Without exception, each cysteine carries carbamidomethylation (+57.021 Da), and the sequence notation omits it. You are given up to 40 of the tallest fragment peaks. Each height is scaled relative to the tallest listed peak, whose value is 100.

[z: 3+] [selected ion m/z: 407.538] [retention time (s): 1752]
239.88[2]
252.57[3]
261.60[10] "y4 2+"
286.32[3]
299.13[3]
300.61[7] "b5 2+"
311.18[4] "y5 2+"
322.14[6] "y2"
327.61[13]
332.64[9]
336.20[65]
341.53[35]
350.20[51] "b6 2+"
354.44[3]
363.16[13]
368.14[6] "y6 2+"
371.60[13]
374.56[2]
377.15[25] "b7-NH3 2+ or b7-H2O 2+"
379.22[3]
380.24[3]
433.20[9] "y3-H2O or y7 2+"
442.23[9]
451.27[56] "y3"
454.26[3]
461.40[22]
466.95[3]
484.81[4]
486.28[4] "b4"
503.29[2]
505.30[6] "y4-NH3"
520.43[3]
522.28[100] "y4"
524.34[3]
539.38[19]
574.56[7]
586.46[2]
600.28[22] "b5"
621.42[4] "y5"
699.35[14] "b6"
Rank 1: AREENVAT[Formyl]FR
Confidence: 90%
Also possible: none
Mods: formylation on T8; Molecular formula: C51H81N17O18; Order not shown by the fragments: A1-E4, F9-R10

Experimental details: Species listed for the study: Mus musculus and Rattus norvegicus. The sample: material: brain membrane fraction; treatment: affinity purification with anti-NRX3; method: Orbitrap Elite, CID top10. Protein digestion was performed with trypsin. Fragment tolerance: 0.5 m/z.